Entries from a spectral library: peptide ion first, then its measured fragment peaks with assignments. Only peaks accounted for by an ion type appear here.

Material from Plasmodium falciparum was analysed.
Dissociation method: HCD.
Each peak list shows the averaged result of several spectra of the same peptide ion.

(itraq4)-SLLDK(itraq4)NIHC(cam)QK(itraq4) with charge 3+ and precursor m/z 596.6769
110.0713 , 227 imm(H)
145.1090 , 291 cleaved tag
204.1462 , 73 a1
232.1413 , 182 b1
291.2154 , 437 y1
345.2248 , 126 b2
358.6848 , 197 y4++
401.2646 , 106 y2-H2O
402.2472 , 188 y2-NH3
419.2738 , 167 y2
423.2705 , 81 b5++
430.3148 , 56 a3
458.3096 , 94 b3
480.2925 , 581 b6++
536.8336 , 320 b7++
562.2777 , 131 y3-NH3
573.3367 , 520 b4
579.3044 , 898 y3
590.6724 , 332 parent-H2O+++
591.0031 , 537 parent-NH3+++
605.3637 , 191 b8++
608.3477 , 1000 y7++
615.3566 , 56 internal-LDK(itraq4)N
665.8625 , 249 y8++
716.3640 , 536 y4
722.4043 , 207 y9++
778.9455 , 320 y10++
829.4485 , 86 y5
943.4946 , 74 y6
959.5791 , 113 b6
1072.6646 , 51 b7
Confidence: 99%

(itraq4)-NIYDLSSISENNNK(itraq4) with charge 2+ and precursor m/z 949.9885
102.0554 , 138 imm(E)
136.0762 , 751 imm(Y)
145.1084 , 448 cleaved tag
201.0989 , 99 internal-NN-CO
201.1239 , 89 internal-LS
216.0990 , 189 internal-EN-CO
217.0826 , 103 internal-SE
226.0833 , 164 internal-EN-H2O
229.0942 , 414 internal-NN
244.0942 , 190 internal-EN
259.1529 , 640 b1
291.2162 , 1000 y1
344.2432 , 134 a2
372.2380 , 325 b2
388.2343 , 110 y2-NH3
405.2599 , 412 y2
507.3048 , 93 a3
519.3043 , 204 y3
535.3004 , 94 b3
633.3481 , 179 y4
650.3303 , 682 b4
762.3833 , 96 y5
763.4079 , 142 b5
849.4222 , 336 y6
1049.5328 , 103 y8
1136.5778 , 139 y9
1249.6525 , 95 y10
Confidence: 99%